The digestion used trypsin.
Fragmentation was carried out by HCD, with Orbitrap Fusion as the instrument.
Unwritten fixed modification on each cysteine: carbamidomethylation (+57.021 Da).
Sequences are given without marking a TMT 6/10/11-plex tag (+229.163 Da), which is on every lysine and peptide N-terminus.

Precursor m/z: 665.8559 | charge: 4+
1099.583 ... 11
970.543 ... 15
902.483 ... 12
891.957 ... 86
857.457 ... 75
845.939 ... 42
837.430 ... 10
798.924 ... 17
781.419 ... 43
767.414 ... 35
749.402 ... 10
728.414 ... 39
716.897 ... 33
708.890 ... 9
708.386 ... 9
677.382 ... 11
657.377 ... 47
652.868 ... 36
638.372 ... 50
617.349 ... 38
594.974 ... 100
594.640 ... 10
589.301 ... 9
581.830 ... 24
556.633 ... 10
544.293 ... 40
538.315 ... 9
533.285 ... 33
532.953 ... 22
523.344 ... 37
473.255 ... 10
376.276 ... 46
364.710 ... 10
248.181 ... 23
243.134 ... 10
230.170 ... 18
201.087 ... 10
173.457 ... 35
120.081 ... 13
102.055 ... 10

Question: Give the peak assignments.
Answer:
- y4, 533.29
- y7²⁺, 538.32
- y8²⁺, 581.83
- y9²⁺, 617.35
- y10²⁺, 652.87
- y11²⁺, 716.90
- y12²⁺, 781.42
- y13²⁺, 845.94
- y14²⁺, 902.48
- b3, 473.26
- b4, 544.29
- b5, 657.38
- b6, 728.41
- b7, 857.46
- b8, 970.54
- b9, 1099.58
- y11-NH3²⁺, 708.39
- y13-NH3²⁺, 837.43
- internal AE, 201.09
- internal EL, 243.13
- imm. E, 102.06
- imm. F, 120.08
- tag ion, 230.17
- y11-NH3²⁺ iso1, 708.89

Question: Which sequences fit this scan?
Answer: DGAALAELEEQAASANKPNFR [very high]